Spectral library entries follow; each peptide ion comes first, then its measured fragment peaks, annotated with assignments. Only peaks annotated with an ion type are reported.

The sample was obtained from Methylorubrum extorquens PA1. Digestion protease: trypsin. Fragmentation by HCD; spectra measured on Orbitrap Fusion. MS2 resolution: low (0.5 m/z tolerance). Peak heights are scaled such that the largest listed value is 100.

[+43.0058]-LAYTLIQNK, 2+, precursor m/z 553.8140
157.08 | 100% = b1; 129.19 | 76% = a1; 716.52 | 70% = y6; 228.13 | 67% = b2; 502.30 | 53% = y4
136.16 | 48% = immonium Y; 615.45 | 41% = y5; 879.56 | 33% = y7; 431.32 | 26% = y7-H2O^2; 261.09 | 24% = y2
389.16 | 24% = y3; 950.60 | 21% = y8; 474.22 | 20% = b4-H2O; 372.19 | 20% = y3-NH3; 717.57 | 19% = y6 M+1
371.11 | 17% = y3-H2O; 587.28 | 17% = b5-H2O; 391.21 | 11% = b3; 503.39 | 9% = y4 M+1; 880.62 | 9% = y7 M+1
951.66 | 9% = y8 M+1; 244.06 | 9% = y2-NH3; 147.08 | 7% = y1; 440.40 | 7% = y7^2; 475.20 | 7% = b4-H2O M+1
598.34 | 5% = y5-NH3; 363.13 | 5% = a3; 698.47 | 4% = y6-H2O; 485.28 | 3% = y4-NH3; 616.41 | 3% = y5 M+1
How sure: fairly confident